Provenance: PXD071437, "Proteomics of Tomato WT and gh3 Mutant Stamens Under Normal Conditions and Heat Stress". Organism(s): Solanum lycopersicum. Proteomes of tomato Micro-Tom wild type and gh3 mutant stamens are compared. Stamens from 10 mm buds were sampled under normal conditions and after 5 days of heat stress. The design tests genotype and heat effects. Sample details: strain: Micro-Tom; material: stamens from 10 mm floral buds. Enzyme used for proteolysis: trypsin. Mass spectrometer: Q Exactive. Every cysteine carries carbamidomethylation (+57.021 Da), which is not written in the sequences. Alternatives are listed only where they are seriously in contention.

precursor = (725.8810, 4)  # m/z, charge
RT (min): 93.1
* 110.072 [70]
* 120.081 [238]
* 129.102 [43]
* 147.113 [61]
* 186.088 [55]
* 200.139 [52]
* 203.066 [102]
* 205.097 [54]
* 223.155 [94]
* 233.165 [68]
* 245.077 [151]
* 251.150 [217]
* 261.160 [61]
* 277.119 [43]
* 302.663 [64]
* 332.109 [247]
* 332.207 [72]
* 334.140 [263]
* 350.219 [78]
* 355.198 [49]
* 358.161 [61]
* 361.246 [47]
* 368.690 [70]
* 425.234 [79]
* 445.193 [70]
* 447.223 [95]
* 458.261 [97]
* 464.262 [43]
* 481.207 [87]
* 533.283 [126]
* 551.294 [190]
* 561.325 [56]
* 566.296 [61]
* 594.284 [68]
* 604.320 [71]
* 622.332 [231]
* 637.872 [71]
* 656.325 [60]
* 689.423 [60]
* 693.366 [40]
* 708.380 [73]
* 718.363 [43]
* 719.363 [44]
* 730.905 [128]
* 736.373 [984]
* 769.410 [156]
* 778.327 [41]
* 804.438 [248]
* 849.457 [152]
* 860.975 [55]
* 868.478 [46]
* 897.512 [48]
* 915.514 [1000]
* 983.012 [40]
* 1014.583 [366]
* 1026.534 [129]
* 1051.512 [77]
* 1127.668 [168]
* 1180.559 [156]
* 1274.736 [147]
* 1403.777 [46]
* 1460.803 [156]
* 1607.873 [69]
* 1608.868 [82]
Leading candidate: HLVGGSANISDEIFGEFIVPEKAETLK [0.99]
Intensity explained: 94% | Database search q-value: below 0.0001 | Protein: Threonine dehydratase 2 biosynthetic, chloroplastic (TD2, P25306) | Position in protein: 502-528 | Precursor neutral mass: 2899.495 Da | Residues the ladder does not order: H1-L2, P20-E21, A23-E24, T25-L26
Annotation:
915.514: y(8)
736.373: b(8)
1014.583: y(9)
334.140: int(FGE)
804.438: y(14)(2+)
332.109: int(SDE)
120.081: imm. F
622.332: b(7)
251.150: b(2)
551.294: b(6)
1127.668: y(10)
1460.803: y(13)
1180.559: b(12)
849.457: b(9)
245.077: int(DE)
1274.736: y(11)
1026.534: y(18)(2+)
730.905: y(13)(2+)
533.283: b(6)-H2O
203.066: int(SD)
458.261: y(8)(2+)
447.223: int(EIFG)
223.155: a(2)
481.207: int(FGEF)
1608.868: y(14) M+1
425.234: b(9)(2+)
350.219: b(3)
1051.512: b(11)
708.380: a(8)
332.207: b(3)-H2O
637.872: y(11)(2+)
604.320: b(7)-H2O
110.072: imm. H
445.193: int(ISDE)
368.690: b(8)(2+)
1607.873: y(14)
233.165: int(IF-CO)
302.663: b(7)-H2O(2+)
358.161: int(DEI)
261.160: int(IF)
147.113: y(1)
656.325: int(PEKAET)
689.423: y(6)
561.325: y(5)
860.975: y(15)(2+)
186.088: int(AN)
205.097: int(FG)
200.139: int(KA)
355.198: int(PEK)
897.512: y(8)-H2O
361.246: y(3)
1403.777: y(12)
464.262: b(5)
129.102: y(1)-H2O
718.363: b(8)-H2O
277.119: int(EF)
983.012: y(17)(2+)